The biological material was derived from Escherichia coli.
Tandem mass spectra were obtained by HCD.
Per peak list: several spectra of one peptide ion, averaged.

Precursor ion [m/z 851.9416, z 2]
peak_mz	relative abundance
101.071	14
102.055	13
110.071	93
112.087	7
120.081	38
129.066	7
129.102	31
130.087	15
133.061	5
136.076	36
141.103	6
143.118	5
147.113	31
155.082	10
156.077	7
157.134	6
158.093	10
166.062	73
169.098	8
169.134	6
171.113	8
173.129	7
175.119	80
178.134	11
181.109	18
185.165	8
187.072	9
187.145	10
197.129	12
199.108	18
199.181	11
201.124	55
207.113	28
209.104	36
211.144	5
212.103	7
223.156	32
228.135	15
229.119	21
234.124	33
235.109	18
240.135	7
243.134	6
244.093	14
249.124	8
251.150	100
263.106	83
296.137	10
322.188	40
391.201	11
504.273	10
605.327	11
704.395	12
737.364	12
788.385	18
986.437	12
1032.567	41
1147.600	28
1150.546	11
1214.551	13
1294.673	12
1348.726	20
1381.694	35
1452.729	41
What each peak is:
175.12: y1 +R
504.27: y4 +ITD
605.33: y5 +T
704.40: y6 +V
1032.57: y9 +NTI
1147.60: y10 +N(deam)
1294.67: y11 +F
1381.69: y12 +S
1452.73: y13 +A
251.15: b2 +IH
322.19: b3 +A
158.09: y1-NH3
223.16: a2
173.13: int. VT-CO
181.11: int. HA-CO
201.12: int. VT
207.11: int. SF-CO
209.10: int. HA
235.11: int. SF
263.11: int. FN(deam)
296.14: int. HAS
110.07: imm H
112.09: imm R-NH3
120.08: imm F
Ranking: {"IHASFN(deam)NTIVTITDR": "98%"}
Modified residues: deamidation on N6
Theoretical neutral mass: 1701.8686 Da
Matched intensity: 60%
Cleavages seen: 9 of 14
From protein: Small ribosomal subunit protein uS11 (rpsK, P0A7R9)
Residues whose order the peaks leave open: I1-H2, N7-I9, I12-D14